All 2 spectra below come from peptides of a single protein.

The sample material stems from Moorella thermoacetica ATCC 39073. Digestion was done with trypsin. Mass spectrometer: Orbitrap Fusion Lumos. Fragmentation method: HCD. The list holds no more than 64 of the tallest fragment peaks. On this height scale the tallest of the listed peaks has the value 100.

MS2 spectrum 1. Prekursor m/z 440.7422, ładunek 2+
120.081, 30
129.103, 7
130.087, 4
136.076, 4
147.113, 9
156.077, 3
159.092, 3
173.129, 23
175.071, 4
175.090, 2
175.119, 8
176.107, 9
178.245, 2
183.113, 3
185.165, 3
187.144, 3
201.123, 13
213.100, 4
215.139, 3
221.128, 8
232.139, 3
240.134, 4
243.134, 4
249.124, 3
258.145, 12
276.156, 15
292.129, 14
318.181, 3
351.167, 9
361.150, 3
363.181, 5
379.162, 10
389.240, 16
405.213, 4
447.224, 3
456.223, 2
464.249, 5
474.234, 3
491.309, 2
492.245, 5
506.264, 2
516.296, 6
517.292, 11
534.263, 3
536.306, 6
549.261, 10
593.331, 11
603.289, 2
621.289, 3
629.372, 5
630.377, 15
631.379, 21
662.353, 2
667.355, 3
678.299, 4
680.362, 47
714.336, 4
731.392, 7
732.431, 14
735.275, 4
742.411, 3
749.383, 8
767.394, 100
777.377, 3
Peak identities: 147.11 -> y1; 276.16 -> y2; 389.24 -> y3; 536.31 -> y4; 593.33 -> y5; 680.36 -> y6; 767.39 -> y7; 201.12 -> b2; 492.25 -> b5; 129.10 -> y1-H2O; 130.09 -> y1-NH3; 258.15 -> y2-H2O; 662.35 -> y6-H2O; 749.38 -> y7-H2O; 183.11 -> b2-H2O; 474.23 -> b5-H2O; 173.13 -> a2; 464.25 -> a5; 175.07 -> int(SS); 215.14 -> int(LE-CO); 243.13 -> int(LE); 292.13 -> int(SGF); 318.18 -> int(GFL); 379.16 -> int(SSGF); 405.21 -> int(SGFL); 447.22 -> int(GFLE); 120.08 -> Imm-F
Peptide: ISSGFLEK [0.99]

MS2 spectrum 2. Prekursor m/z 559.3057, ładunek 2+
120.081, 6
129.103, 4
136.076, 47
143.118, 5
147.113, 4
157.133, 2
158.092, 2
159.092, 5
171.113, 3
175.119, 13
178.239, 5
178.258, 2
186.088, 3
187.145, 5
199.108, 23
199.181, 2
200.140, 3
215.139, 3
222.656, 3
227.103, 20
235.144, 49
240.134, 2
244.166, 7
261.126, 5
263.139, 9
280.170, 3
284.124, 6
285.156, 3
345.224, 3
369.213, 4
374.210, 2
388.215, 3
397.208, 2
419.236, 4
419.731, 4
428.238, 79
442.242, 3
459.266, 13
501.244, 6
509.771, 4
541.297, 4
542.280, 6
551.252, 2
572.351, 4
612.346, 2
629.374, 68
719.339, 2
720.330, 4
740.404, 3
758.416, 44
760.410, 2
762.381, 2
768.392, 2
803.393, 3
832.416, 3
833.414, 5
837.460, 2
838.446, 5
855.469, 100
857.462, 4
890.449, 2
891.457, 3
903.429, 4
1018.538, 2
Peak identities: 175.12 -> y1; 345.22 -> y3; 459.27 -> y4; 572.35 -> y5; 629.37 -> y6; 758.42 -> y7; 855.47 -> y8; 428.24 -> y8^2; 1018.54 -> y9; 509.77 -> y9^2; 263.14 -> b2; 158.09 -> y1-NH3; 442.24 -> y4-NH3; 612.35 -> y6-NH3; 740.40 -> y7-H2O; 837.46 -> y8-H2O; 838.45 -> y8-NH3; 419.24 -> y8-H2O^2; 235.14 -> a2; 143.12 -> int(GI-CO); 171.11 -> int(GI); 199.11 -> int(PE-CO); 227.10 -> int(PE); 284.12 -> int(PEG); 285.16 -> int(GIN); 397.21 -> int(PEGI); 136.08 -> Imm-Y
Peptide: VYPEGINGLR [0.99]

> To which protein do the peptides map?
UDP-N-acetylglucosamine 1-carboxyvinyltransferase (murA, Q2RFY2).

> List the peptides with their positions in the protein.
VYPEGINGLR (64-73), ISSGFLEK (74-81).

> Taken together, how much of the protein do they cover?
Coverage = 18/419 residues = 4%.